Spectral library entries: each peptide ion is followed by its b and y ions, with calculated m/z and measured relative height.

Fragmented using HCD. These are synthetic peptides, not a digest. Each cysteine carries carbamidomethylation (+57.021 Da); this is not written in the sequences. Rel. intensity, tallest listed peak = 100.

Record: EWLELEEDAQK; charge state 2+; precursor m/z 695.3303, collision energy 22
(147.113,12) y(1)
(275.171,7) y(2)
(316.129,48) b(2)
(346.208,8) y(3)
(416.706,2) y(7)(2+)
(429.213,19) b(3)
(461.235,17) y(4)
(481.227,3) y(8)(2+)
(537.769,21) y(9)(2+)
(558.256,16) b(4)
(590.278,38) y(5)
(630.809,7) y(10)(2+)
(671.340,11) b(5)
(719.321,93) y(6)
(800.383,5) b(6)
(832.405,100) y(7)
(929.425,3) b(7)
(961.447,86) y(8)
(1044.452,2) b(8)
(1074.531,63) y(9)
(1115.489,2) b(9)
(1243.548,2) b(10)

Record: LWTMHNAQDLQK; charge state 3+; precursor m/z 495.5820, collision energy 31
(147.113,29) y(1)
(275.171,16) y(2)
(300.171,26) b(2)
(388.255,23) y(3)
(401.218,3) b(3)
(477.244,100) y(8)(2+)
(503.282,12) y(4)
(542.764,26) y(9)(2+)
(549.245,3) b(9)(2+)
(593.288,77) y(10)(2+)
(631.341,9) y(5)
(669.318,8) b(5)
(669.817,3) b(11)(2+)
(686.327,49) y(11)(2+)
(702.378,21) y(6)
(816.421,37) y(7)
(953.480,21) y(8)
(1084.520,5) y(9)
(1097.483,6) b(9)
(1185.568,2) y(10)

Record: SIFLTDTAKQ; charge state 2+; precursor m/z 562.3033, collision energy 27
(147.076,15) y(1)
(201.123,48) b(2)
(275.171,12) y(2)
(346.208,5) y(3)
(348.192,39) b(3)
(447.256,10) y(4)
(461.276,6) b(4)
(462.245,18) y(8)(2+)
(562.283,26) y(5)
(663.331,80) y(6)
(776.415,43) y(7)
(778.398,3) b(7)
(849.435,1) b(8)
(923.483,100) y(8)

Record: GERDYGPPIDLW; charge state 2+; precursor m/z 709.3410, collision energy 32
(205.097,37) y(1)
(318.181,14) y(2)
(343.172,2) b(3)
(388.172,20) b(7)(2+)
(436.698,26) b(8)(2+)
(458.199,7) b(4)
(493.241,5) b(9)(2+)
(550.754,25) b(10)(2+)
(607.296,6) b(11)(2+)
(621.263,10) b(5)
(643.345,2) y(5)
(678.284,36) b(6)
(740.398,7) y(6)
(775.337,16) b(7)
(797.419,1) y(7)
(872.390,3) b(8)
(985.474,19) b(9)
(1100.501,100) b(10)
(1213.585,22) b(11)

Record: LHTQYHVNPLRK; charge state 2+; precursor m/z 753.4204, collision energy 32
(147.113,2) y(1)
(251.150,100) b(2)
(303.214,5) y(2)
(352.198,24) b(3)
(432.264,2) y(7)(2+)
(480.257,10) b(4)
(513.351,26) y(4)
(513.796,5) y(8)(2+)
(577.825,2) y(9)(2+)
(627.394,33) y(5)
(628.349,45) y(10)(2+)
(643.320,12) b(5)
(680.368,22) b(11)(2+)
(696.878,42) y(11)(2+)
(726.462,25) y(6)
(780.379,8) b(6)
(863.521,41) y(7)
(879.447,10) b(7)
(993.490,10) b(8)
(1026.584,38) y(8)
(1154.643,35) y(9)
(1203.627,2) b(10)
(1255.691,65) y(10)

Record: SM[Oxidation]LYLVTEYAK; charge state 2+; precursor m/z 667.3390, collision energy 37
(147.113,18) y(1)
(218.150,18) y(2)
(235.075,100) b(2)
(348.159,31) b(3)
(381.213,29) y(3)
(510.256,11) y(4)
(611.304,29) y(5)
(710.372,16) y(6)
(823.456,18) y(7)
(986.519,16) y(8)
(1099.603,8) y(9)

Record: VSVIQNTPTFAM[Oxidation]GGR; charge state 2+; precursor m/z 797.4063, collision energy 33
(175.119,4) y(1)
(187.108,23) b(2)
(232.140,1) y(2)
(286.176,34) b(3)
(289.162,10) y(3)
(399.260,12) b(4)
(426.705,6) y(8)(2+)
(436.197,6) y(4)
(477.229,2) y(9)(2+)
(507.234,14) y(5)
(527.319,4) b(5)
(641.362,2) b(6)
(654.303,8) y(6)
(742.409,3) b(7)
(755.350,5) y(7)
(852.403,100) y(8)
(953.451,30) y(9)
(1067.494,53) y(10)
(1195.552,36) y(11)
(1308.636,8) y(12)

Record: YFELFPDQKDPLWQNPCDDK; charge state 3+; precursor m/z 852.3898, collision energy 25
(262.140,4) y(2)
(311.139,20) b(2)
(440.182,26) b(3)
(531.719,5) y(8)(2+)
(553.266,18) b(4)
(588.261,1) y(9)(2+)
(634.250,12) y(5)
(636.788,6) y(10)(2+)
(642.301,2) b(10)(2+)
(690.827,3) b(11)(2+)
(700.334,12) b(5)
(747.369,2) b(12)(2+)
(748.293,11) y(6)
(758.348,2) y(12)(2+)
(822.378,9) y(13)(2+)
(840.409,4) b(13)(2+)
(876.352,10) y(7)
(879.891,4) y(14)(2+)
(904.438,2) b(14)(2+)
(928.418,100) y(15)(2+)
(961.460,1) b(15)(2+)
(1001.952,47) y(16)(2+)
(1058.494,17) y(17)(2+)
(1062.431,12) y(8)
(1123.015,24) y(18)(2+)
(1196.549,3) y(19)(2+)
(1272.568,9) y(10)
(1283.594,3) b(10)
(1387.595,3) y(11)
(1493.731,4) b(12)

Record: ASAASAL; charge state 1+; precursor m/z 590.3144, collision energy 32
(132.102,12) y(1)
(159.076,67) b(2)
(203.139,27) y(2)
(230.114,100) b(3)
(290.171,18) y(3)
(301.151,67) b(4)
(361.208,12) y(4)
(388.183,39) b(5)
(432.245,6) y(5)
(459.220,20) b(6)

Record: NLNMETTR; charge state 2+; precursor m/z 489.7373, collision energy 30
(175.119,5) y(1)
(228.134,22) b(2)
(276.167,3) y(2)
(342.177,5) b(3)
(377.214,14) y(3)
(473.218,1) b(4)
(506.257,18) y(4)
(637.297,32) y(5)
(751.340,100) y(6)
(864.424,3) y(7)

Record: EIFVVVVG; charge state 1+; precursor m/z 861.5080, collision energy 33
(175.108,5) y(2)
(243.134,46) b(2)
(274.176,2) y(3)
(390.202,99) b(3)
(489.271,100) b(4)
(588.339,64) b(5)
(687.408,13) b(6)

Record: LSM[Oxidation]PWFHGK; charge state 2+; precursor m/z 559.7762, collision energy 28
(147.113,20) y(1)
(201.123,10) b(2)
(204.134,9) y(2)
(341.193,12) y(3)
(348.159,6) b(3)
(386.200,5) y(6)(2+)
(459.718,16) y(7)(2+)
(488.262,11) y(4)
(503.234,13) y(8)(2+)
(674.341,5) y(5)
(771.394,100) y(6)
(918.429,10) y(7)
(1005.461,12) y(8)

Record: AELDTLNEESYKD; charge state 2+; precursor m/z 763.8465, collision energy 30
(201.087,100) b(2)
(262.140,25) y(2)
(314.171,16) b(3)
(425.203,10) y(3)
(429.198,10) b(4)
(512.235,28) y(4)
(530.246,9) b(5)
(641.278,15) y(5)
(643.330,3) b(6)
(663.807,4) y(11)(2+)
(770.320,13) y(6)
(884.363,54) y(7)
(997.447,31) y(8)
(1098.495,37) y(9)
(1213.522,55) y(10)
(1326.606,29) y(11)

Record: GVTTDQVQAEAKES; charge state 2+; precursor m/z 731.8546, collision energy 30
(106.050,12) y(1)
(157.097,75) b(2)
(235.092,11) y(2)
(258.145,64) b(3)
(359.193,11) b(4)
(363.187,100) y(3)
(434.225,97) y(4)
(474.219,16) b(5)
(563.267,48) y(5)
(602.278,20) b(6)
(634.304,86) y(6)
(653.810,16) y(12)(2+)
(701.346,23) b(7)
(762.363,70) y(7)
(861.431,64) y(8)
(989.490,31) y(9)
(1100.522,20) b(11)
(1104.517,56) y(10)
(1205.564,53) y(11)
(1306.612,34) y(12)